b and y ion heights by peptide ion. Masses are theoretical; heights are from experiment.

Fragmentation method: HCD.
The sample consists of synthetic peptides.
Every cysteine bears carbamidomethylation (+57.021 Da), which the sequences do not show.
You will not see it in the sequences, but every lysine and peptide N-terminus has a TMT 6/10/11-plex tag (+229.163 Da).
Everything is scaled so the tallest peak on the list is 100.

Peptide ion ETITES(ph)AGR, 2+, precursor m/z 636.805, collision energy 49
175.119:100 y_1
232.140:14 y_2
303.178:26 y_3
359.213:56 b_1
460.260:76 b_2
573.345:35 b_3
674.392:15 b_4
803.435:6 b_5

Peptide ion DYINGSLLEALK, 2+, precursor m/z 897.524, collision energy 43
345.197:100 b_1
376.276:47 y_1
489.360:19 y_2
508.260:64 b_2
560.397:23 y_3
621.345:24 b_3
689.440:12 y_4
735.387:17 b_4
792.409:14 b_5
802.524:9 y_5
879.441:28 b_6
915.608:4 y_6
992.525:14 b_7
1002.640:2 y_7
1059.661:4 y_8
1105.609:8 b_8
1173.704:3 y_9
1234.652:9 b_9
1305.689:3 b_10

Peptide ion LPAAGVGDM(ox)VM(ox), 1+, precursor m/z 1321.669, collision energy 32
166.053:3 y_1
265.122:3 y_2
343.254:85 b_1
440.307:11 b_2
511.344:34 b_3
582.381:46 b_4
584.205:4 y_5
639.403:41 b_5
738.471:57 b_6
795.493:11 b_7
811.332:4 y_8
910.520:100 b_8
979.422:17 y_10
1057.555:18 b_9
1156.623:14 b_10

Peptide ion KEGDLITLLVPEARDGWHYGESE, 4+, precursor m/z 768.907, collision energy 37
148.060:10 y_1
235.092:18 y_2
358.739:6 b_2^2+
444.763:76 b_4^2+
501.305:39 b_5^2+
557.847:47 b_6^2+
584.220:8 y_5
608.371:97 b_7^2+
653.776:5 y_11^2+
664.913:100 b_8^2+
665.407:69 b_14^3+
703.749:5 b_15^3+
721.455:55 b_9^2+
766.824:9 y_13^2+
770.989:12 b_10^2+
784.782:17 b_17^3+
830.469:5 b_18^3+
888.519:5 b_4
1001.603:5 b_5
1532.640:13 y_13

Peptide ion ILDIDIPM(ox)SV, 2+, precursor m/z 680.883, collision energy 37
118.086:1 y_1
205.118:5 y_2
343.254:8 b_1
352.154:5 y_3
449.206:27 y_4
456.338:5 b_2
571.365:20 b_3
684.449:6 b_4
799.476:100 b_5
912.560:21 b_6

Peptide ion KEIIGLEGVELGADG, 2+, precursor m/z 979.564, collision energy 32
191.066:7 y_2
262.103:2 y_3
319.125:4 y_4
432.209:6 y_5
561.251:2 y_6
587.428:4 b_1
621.397:32 b_7^2+
649.908:71 b_8^2+
699.442:51 b_9^2+
716.471:7 b_2
763.963:100 b_10^2+
820.505:20 b_11^2+
829.555:8 b_3
849.016:18 b_12^2+
884.535:4 b_13^2+
942.048:7 b_14^2+
942.639:7 b_4
999.660:5 b_5
1112.744:5 b_6
1241.787:6 b_7
1298.808:5 b_8
1397.877:4 b_9
1526.919:3 b_10

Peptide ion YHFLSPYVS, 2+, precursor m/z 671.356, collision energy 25
205.118:5 y_2
439.242:18 b_5^2+
465.234:29 y_4
487.768:10 b_6^2+
552.266:10 y_5
569.300:100 b_7^2+
618.834:58 b_8^2+
677.361:7 b_3
790.445:27 b_4
877.477:53 b_5
1137.593:5 b_7

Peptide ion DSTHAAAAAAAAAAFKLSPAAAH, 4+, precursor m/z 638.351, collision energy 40
156.077:100 y_1
227.114:20 y_2
298.151:9 y_3
335.672:98 b_4^2+
345.197:10 b_1
369.188:2 y_4
371.190:86 b_5^2+
406.709:86 b_6^2+
432.229:6 b_2
442.227:76 b_7^2+
466.241:15 y_5
477.746:48 b_8^2+
513.264:26 b_9^2+
533.277:34 b_3
548.783:12 b_10^2+
553.273:4 y_6
584.301:7 b_11^2+
585.845:2 y_9^2+
619.820:2 b_12^2+
621.364:4 y_10^2+
656.882:3 y_11^2+
666.357:2 y_7
670.336:8 b_4
692.401:3 y_12^2+
727.919:3 y_13^2+
741.373:3 b_5
763.438:2 y_14^2+
798.957:2 y_15^2+
812.410:2 b_6
883.447:1 b_7
1170.683:1 y_9
1241.720:2 y_10

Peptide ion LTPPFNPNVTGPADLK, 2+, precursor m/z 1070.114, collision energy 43
343.254:100 b_1
376.276:48 y_1
444.302:75 b_2
489.360:90 y_2
541.355:3 b_3
604.387:13 y_3
675.424:2 y_4
772.477:22 y_5
785.476:5 b_5
829.498:27 y_6
848.467:3 y_14^2+
899.519:8 b_6
930.546:21 y_7
996.572:1 b_7
1029.614:6 y_8
1110.615:2 b_8
1143.657:2 y_9
1240.710:9 y_10

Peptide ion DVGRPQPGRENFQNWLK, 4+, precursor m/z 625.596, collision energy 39
329.198:35 b_4^2+
345.197:47 b_1
376.276:100 y_1
377.724:3 b_5^2+
398.230:6 b_9^3+
441.244:3 b_10^3+
441.753:15 b_6^2+
444.266:14 b_2
479.258:4 b_11^3+
489.360:61 y_2
501.287:14 b_3
518.790:6 b_8^2+
528.281:3 b_12^3+
570.967:6 b_13^3+
596.841:1 b_9^2+
608.982:10 b_14^3+
657.388:3 b_4
661.362:4 b_10^2+
671.008:6 b_15^3+
675.439:15 y_3
708.703:3 b_16^3+
718.384:3 b_11^2+
719.062:14 y_16^3+
754.441:1 b_5
760.912:3 y_10^2+
789.482:11 y_4
791.918:4 b_12^2+
809.439:11 y_11^2+
912.969:6 b_14^2+
917.541:1 y_5
921.994:10 y_13^2+
1000.045:4 y_14^2+
1006.008:1 b_15^2+

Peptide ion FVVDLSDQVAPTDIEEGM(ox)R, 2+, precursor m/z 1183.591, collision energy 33
175.119:12 y_1
377.239:54 b_1
379.176:6 y_3
476.307:54 b_2
508.218:4 y_4
575.375:32 b_3
637.261:1 y_5
690.402:100 b_4
750.345:12 y_6
803.486:25 b_5
890.518:13 b_6
1005.545:47 b_7
1063.472:7 y_9
1133.604:35 b_8
1232.672:31 b_9
1303.710:30 b_10
1361.637:4 y_12
1476.663:2 y_13
1501.810:1 b_12
1563.696:3 y_14
1616.837:8 b_13
1676.780:4 y_15
1729.921:2 b_14
1791.807:2 y_16
1858.964:1 b_15
1890.875:2 y_17

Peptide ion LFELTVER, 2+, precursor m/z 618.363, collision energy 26
175.119:7 y_1
343.254:3 b_1
617.362:1 y_5
619.365:100 b_3
732.449:1 b_4
833.497:2 b_5
893.473:3 y_7
932.565:1 b_6
1061.608:5 b_7

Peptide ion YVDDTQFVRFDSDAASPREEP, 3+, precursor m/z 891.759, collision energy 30
393.234:12 b_1
607.329:25 b_3
722.356:50 b_4
808.401:62 b_11^2+
856.416:62 y_8
909.431:100 b_13^2+
951.462:25 b_6
976.461:75 y_17^2+
980.468:25 b_15^2+
1023.984:25 b_16^2+
1033.974:38 y_18^2+
1058.475:38 y_10
1141.022:12 y_20^2+

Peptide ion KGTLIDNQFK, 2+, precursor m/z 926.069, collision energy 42
376.276:100 y_1
486.336:6 b_5^2+
523.344:61 y_2
543.850:24 b_6^2+
587.428:86 b_1
600.871:14 b_7^2+
644.450:33 b_2
651.403:22 y_3
664.901:7 b_8^2+
745.497:53 b_3
765.446:61 y_4
858.581:47 b_4
880.473:20 y_5
971.665:22 b_5
993.557:8 y_6
1086.692:63 b_6
1106.641:6 y_7
1200.735:20 b_7
1264.710:9 y_9
1328.794:12 b_8